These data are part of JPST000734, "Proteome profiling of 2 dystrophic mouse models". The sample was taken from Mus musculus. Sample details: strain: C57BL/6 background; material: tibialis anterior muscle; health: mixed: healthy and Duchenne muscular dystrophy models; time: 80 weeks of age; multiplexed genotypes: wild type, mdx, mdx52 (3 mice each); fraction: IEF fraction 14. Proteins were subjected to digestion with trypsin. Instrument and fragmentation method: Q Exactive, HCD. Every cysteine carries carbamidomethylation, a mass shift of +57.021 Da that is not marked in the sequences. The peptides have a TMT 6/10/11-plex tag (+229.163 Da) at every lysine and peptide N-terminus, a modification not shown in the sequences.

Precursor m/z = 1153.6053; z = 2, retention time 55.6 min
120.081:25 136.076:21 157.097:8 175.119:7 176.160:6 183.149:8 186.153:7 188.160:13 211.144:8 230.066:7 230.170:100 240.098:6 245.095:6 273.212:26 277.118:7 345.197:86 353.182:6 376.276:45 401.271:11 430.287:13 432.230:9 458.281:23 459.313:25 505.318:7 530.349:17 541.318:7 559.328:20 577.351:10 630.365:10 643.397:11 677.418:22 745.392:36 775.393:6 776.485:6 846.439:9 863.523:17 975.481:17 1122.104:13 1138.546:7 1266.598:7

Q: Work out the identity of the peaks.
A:
376.276 → y1+ +K
345.197 → b1+ +D
458.281 → b2+ +L
559.328 → b3+ +T
630.365 → b4+ +A
745.392 → b5+ +D
846.439 → b6+ +T
975.481 → b7+ +E
1138.546 → b8+ +Y
1266.598 → b9+ +Q
459.313 → y2-CH4SO+
530.349 → y3-CH4SO+
677.418 → y4-CH4SO+
776.485 → y5-CH4SO+
863.523 → y6-CH4SO+
541.318 → b3-H2O+
430.287 → a2+
120.081 → imm(F)
136.076 → imm(Y)
230.170 → intact tag

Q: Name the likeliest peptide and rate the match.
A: DLTADTEYQISVFAM(ox)K
Estimated probability: 0.99